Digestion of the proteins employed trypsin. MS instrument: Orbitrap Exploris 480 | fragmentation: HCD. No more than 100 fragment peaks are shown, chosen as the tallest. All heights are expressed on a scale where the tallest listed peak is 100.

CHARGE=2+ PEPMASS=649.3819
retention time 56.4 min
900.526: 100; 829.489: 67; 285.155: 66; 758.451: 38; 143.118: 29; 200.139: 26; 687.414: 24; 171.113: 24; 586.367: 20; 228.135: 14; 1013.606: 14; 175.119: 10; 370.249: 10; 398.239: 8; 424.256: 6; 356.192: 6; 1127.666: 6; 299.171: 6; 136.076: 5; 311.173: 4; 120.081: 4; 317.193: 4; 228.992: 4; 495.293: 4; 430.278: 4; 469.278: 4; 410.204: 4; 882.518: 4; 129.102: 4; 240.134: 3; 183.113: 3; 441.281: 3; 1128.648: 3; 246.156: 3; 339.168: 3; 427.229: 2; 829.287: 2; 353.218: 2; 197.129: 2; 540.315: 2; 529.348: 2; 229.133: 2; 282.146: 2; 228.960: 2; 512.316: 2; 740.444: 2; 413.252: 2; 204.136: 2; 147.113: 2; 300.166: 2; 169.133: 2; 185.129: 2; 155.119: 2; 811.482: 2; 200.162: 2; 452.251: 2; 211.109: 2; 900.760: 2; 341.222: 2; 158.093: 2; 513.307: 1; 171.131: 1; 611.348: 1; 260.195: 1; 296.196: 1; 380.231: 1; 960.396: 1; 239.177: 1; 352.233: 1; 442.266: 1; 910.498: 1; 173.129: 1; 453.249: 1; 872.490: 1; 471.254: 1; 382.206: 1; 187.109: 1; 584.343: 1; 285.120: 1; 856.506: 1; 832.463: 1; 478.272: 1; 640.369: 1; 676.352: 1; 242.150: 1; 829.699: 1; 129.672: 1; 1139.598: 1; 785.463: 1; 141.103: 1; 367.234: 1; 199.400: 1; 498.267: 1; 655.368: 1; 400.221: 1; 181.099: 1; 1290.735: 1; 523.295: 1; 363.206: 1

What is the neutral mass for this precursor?
The m/z less the proton mass (1.00728), all multiplied by 2, is 1296.749 Da.

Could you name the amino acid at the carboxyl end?
Arginine [R].

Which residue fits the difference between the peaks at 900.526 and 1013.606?
The spacing comes out at 113.080. That corresponds to leucine or isoleucine (L/I), residue mass 113.084.

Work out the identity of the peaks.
{"175.119": "y1", "246.156": "y2", "317.193": "y3", "430.278": "y4", "529.348": "y5", "586.367": "y6", "687.414": "y7", "758.451": "y8", "829.489": "y9", "900.526": "y10", "1013.606": "y11", "171.113": "b2", "285.155": "b3", "398.239": "b4", "469.278": "b5", "540.315": "b6", "611.348": "b7", "158.093": "y1-NH3", "300.166": "y3-NH3", "413.252": "y4-NH3", "512.316": "y5-NH3", "740.444": "y8-H2O", "811.482": "y9-H2O", "882.518": "y10-H2O", "380.231": "b4-H2O", "452.251": "b5-NH3", "143.118": "a2", "441.281": "a5", "185.129": "int. IA", "200.139": "int. IN-CO", "228.135": "int. IN", "299.171": "int. NIA"}

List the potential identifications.
GINIAAATGVLAAR
Reliability: 0.99